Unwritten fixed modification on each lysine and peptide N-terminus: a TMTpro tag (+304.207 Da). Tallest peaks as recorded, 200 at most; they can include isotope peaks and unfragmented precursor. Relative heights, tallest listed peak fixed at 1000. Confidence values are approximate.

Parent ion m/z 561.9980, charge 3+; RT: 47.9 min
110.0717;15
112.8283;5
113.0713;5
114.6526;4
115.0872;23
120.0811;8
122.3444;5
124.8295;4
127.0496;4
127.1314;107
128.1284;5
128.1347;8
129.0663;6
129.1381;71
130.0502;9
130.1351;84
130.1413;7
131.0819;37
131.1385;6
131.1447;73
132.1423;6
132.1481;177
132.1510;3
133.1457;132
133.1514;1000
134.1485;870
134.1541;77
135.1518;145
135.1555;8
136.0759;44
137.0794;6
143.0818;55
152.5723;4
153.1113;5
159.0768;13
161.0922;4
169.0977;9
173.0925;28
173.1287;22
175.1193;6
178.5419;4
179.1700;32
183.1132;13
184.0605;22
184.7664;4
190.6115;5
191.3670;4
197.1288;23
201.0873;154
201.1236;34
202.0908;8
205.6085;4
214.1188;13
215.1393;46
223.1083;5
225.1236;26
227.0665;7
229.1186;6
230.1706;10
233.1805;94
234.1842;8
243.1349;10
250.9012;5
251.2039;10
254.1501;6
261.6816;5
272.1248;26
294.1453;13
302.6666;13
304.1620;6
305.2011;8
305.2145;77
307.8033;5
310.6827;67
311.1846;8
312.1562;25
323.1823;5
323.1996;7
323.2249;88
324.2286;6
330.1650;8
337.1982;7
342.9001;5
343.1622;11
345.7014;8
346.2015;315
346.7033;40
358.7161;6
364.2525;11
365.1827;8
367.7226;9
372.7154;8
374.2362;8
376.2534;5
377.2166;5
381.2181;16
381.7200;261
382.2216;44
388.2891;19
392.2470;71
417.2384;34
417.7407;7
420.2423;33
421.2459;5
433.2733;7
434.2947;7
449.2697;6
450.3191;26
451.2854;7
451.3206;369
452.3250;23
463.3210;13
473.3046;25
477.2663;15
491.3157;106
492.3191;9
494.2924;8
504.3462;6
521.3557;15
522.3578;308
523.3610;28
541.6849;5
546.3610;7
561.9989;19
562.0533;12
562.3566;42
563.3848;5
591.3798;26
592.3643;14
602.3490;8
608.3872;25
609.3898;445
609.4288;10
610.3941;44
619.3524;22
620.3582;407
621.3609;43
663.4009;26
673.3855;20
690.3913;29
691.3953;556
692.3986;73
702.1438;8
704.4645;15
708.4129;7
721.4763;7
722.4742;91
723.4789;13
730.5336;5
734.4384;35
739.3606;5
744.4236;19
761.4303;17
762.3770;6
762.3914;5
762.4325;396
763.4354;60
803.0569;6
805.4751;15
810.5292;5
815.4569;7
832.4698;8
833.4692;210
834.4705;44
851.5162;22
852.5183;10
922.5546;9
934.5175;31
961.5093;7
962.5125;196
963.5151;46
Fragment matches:
451.3206: y1
522.3578: y2
261.6816: y2^2+
609.3898: y3
305.2011: y3^2+
722.4742: y4
851.5162: y5
922.5546: y6
392.2470: b1
491.3157: b2
620.3582: b3
691.3953: b4
762.4325: b5
833.4692: b6
962.5125: b7
434.2947: y1-NH3
504.3462: y2-H2O
591.3798: y3-H2O
704.4645: y4-H2O
473.3046: b2-H2O
602.3490: b3-H2O
673.3855: b4-H2O
744.4236: b5-H2O
815.4569: b6-H2O
364.2525: a1
463.3210: a2
592.3643: a3
663.4009: a4
734.4384: a5
805.4751: a6
934.5175: a7
561.9989: precursor^3+
115.0872: AA-CO internal
131.0819: SA-CO internal
143.0818: AA internal
159.0768: SA internal
173.0925: EA-CO internal
173.1287: LS-CO internal
183.1132: LS-H2O internal
201.0873: EA internal
201.1236: LS internal
214.1188: AAA internal
215.1393: EL-CO internal
225.1236: EL-H2O internal
229.1186: VE internal
243.1349: EL internal
272.1248: EAA internal
312.1562: ELS-H2O internal
330.1650: ELS internal
343.1622: EAAA internal
305.2145: cleaved tag
127.1314: tag reporter
128.1284: tag reporter
128.1347: tag reporter
129.1381: tag reporter
130.1351: tag reporter
130.1413: tag reporter
131.1385: tag reporter
131.1447: tag reporter
132.1423: tag reporter
132.1481: tag reporter
132.1510: tag reporter
133.1457: tag reporter
133.1514: tag reporter
134.1485: tag reporter
134.1541: tag reporter
135.1518: tag reporter
135.1555: tag reporter
202.0908: EA internal 13C
452.3250: y1 13C
492.3191: b2 13C
523.3610: y2 13C
610.3941: y3 13C
621.3609: b3 13C
692.3986: b4 13C
723.4789: y4 13C
763.4354: b5 13C
834.4705: b6 13C
852.5183: y5 13C
963.5151: b7 13C
Putative peptide: SVEAAAELSAK
Match confidence: 99%
Theoretical neutral mass: 1682.9700 Da
Share of listed intensity explained: 80%
Bond coverage: 10 of 10
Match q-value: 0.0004
Precursor neutral mass: 1682.972 Da
Order not shown by the fragments: none

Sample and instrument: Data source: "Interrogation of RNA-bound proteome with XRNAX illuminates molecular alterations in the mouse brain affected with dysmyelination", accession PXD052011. Taxon: Mus musculus. The enzyme used for digestion was trypsin. The mass spectrometer used was Q Exactive HF-X, with HCD as the fragmentation method.